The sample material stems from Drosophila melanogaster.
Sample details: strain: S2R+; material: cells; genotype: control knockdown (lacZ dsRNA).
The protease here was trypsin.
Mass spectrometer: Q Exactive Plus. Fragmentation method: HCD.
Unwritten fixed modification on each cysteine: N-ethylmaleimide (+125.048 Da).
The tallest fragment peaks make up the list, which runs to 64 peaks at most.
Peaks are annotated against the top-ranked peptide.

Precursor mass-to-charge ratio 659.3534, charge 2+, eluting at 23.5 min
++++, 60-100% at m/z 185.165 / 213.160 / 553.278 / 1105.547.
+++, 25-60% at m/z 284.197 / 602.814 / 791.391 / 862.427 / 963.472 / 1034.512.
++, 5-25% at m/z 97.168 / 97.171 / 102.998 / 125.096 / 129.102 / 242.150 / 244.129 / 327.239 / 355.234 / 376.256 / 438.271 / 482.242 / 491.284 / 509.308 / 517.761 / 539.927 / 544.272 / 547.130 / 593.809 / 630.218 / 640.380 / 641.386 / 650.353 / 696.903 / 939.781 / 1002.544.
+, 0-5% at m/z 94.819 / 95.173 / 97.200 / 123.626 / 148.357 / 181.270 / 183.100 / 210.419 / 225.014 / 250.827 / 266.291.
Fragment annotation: 185.165: a2; 1105.547: y11; 553.278: y11++; 213.160: b2; 963.472: y9; 791.391: y7; 284.197: b3; 862.427: y8; 1034.512: y10; 602.814: y12++; 544.272: y11-H2O++; 376.256: y3; 327.239: a4; 355.234: b4; 650.353: parent-H2O++; 482.242: y9++; 129.102: y1-H2O; 517.761: y10++; 491.284: y4; 244.129: int(AAT); 438.271: b5-H2O; 593.809: y12-H2O++; 509.308: b6-H2O; 242.150: int(VAA)
Peptide: IVAATAGNEDTKK
P(correct): 99%
PTMs: none
Formula: C55H96N16O21
Mass error: -1.0 ppm
Cleavages seen: 8 of 12
Protein match: Probable DNA mismatch repair protein Msh6 (Msh6, Q9VUM0)
Species: Drosophila melanogaster
Neutral mass: 1316.692 Da
Order not fixed by the main ion series: G7-E9, T11-K13